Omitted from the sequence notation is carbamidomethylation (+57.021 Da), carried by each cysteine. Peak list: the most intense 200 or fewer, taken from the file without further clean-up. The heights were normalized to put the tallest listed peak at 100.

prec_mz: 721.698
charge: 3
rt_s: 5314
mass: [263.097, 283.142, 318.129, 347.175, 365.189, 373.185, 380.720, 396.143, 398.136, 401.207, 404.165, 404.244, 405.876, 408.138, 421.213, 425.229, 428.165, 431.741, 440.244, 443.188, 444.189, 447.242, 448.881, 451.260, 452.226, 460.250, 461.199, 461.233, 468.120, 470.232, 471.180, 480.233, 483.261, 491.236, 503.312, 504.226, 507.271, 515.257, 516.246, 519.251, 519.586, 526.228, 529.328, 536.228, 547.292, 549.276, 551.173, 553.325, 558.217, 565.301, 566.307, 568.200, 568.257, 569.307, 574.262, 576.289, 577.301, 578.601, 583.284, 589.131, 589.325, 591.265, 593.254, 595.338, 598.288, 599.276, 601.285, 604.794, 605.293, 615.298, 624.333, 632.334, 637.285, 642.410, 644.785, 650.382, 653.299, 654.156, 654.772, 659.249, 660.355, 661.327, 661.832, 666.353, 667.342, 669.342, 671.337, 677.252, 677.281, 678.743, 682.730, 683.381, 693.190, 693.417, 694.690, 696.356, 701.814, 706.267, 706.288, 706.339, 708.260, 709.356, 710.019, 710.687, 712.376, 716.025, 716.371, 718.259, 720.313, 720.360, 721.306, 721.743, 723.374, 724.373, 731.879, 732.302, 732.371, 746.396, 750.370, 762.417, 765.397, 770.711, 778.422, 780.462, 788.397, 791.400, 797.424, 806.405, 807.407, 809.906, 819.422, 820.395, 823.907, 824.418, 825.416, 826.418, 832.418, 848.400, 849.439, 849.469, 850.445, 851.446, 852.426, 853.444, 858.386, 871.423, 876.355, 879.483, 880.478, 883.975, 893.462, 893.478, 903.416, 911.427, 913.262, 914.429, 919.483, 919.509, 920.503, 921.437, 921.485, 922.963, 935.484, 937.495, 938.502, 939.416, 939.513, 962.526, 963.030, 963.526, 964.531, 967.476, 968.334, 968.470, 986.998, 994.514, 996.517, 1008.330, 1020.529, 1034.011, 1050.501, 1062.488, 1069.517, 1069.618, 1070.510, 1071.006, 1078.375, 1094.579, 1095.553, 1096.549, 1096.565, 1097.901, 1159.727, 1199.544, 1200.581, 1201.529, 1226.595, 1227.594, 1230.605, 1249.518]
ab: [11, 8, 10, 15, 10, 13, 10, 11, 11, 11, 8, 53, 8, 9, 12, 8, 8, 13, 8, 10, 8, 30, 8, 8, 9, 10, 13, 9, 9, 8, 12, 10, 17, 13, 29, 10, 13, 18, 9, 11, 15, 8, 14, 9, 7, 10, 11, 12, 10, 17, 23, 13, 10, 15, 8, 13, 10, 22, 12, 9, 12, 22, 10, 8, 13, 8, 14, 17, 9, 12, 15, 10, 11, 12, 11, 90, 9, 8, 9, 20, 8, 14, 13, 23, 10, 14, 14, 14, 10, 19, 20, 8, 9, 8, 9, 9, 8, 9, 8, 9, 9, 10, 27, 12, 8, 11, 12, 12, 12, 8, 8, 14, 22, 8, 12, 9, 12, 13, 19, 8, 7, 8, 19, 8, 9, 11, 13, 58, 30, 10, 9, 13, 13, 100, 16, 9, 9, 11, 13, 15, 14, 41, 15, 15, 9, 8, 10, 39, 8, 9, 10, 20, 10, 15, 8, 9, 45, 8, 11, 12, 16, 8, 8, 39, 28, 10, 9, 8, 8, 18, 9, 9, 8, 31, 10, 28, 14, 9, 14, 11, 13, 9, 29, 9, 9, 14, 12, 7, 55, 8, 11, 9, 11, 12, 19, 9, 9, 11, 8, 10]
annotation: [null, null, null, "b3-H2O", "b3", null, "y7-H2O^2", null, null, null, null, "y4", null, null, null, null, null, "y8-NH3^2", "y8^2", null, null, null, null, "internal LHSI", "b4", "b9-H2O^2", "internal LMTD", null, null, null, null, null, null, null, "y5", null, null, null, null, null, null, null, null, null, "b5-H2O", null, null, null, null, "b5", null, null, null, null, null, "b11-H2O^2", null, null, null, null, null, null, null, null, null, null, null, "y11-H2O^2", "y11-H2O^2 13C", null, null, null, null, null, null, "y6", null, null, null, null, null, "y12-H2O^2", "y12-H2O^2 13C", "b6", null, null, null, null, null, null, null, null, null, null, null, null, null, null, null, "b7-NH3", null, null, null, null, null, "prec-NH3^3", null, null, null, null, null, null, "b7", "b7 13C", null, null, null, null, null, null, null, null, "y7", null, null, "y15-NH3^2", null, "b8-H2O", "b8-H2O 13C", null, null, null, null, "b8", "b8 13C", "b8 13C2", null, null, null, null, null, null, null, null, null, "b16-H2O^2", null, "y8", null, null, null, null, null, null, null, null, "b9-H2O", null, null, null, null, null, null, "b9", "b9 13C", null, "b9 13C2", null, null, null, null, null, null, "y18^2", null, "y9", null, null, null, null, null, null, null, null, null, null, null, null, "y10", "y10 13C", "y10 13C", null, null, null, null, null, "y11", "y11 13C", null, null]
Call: NLHSITGTLMTDTQFVSAVK
Conf.: secure, 99%
Intensity explained: 35% | Bonds covered: 15 of 19 | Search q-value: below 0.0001

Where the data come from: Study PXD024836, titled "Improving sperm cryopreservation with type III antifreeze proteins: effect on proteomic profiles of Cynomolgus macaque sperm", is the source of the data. Washed sperm were sonicated in lysis buffer, and protein was quantified by BCA and digested with trypsin. Peptides were separated on a 25 cm C18 column with a nanoElute UHPLC and analysed label-free on a timsTOF Pro in PASEF mode. The sample was digested using trypsin. Instrument = timsTOF Pro.